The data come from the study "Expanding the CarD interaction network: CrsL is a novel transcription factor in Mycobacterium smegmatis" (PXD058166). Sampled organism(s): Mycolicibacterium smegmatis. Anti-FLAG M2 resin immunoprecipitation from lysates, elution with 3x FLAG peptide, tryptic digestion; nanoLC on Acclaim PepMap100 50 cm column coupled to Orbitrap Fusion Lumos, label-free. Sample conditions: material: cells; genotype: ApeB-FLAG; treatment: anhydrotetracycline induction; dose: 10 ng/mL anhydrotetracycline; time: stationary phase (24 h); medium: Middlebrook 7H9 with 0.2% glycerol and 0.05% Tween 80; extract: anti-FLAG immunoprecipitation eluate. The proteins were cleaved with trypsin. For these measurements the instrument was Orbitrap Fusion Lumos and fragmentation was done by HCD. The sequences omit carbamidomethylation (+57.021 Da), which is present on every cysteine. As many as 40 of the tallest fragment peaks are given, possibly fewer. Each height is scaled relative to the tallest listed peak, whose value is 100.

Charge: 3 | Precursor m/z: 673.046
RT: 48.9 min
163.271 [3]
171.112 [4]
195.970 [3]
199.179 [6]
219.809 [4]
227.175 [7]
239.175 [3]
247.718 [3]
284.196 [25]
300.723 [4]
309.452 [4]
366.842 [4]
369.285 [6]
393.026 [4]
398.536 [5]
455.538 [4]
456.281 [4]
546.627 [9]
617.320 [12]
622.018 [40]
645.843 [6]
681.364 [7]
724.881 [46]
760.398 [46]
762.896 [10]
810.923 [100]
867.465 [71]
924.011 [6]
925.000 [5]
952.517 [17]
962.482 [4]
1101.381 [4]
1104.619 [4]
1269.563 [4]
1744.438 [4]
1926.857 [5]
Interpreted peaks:
y11++	645.843
y13++	724.881
y14++	760.398
y15++	810.923
y16++	867.465
y17++	924.011
y18++	952.517
b2	171.112
b3	284.196
int. II-CO	199.179
int. II	227.175
Peptide candidates:
  LGIITAGTGFRDTVQALQR: 90%
Elemental formula: C88H149N27O27
Calculated mass: 2016.1116 Da
Share of listed intensity explained: 68%
Protein: Pyruvate ferredoxin/flavodoxin oxidoreductase family protein (MSMEG_5100, A0R2G2)
Position in protein: 284-302
Order not fixed by the main ion series: G7-T8, G9-R19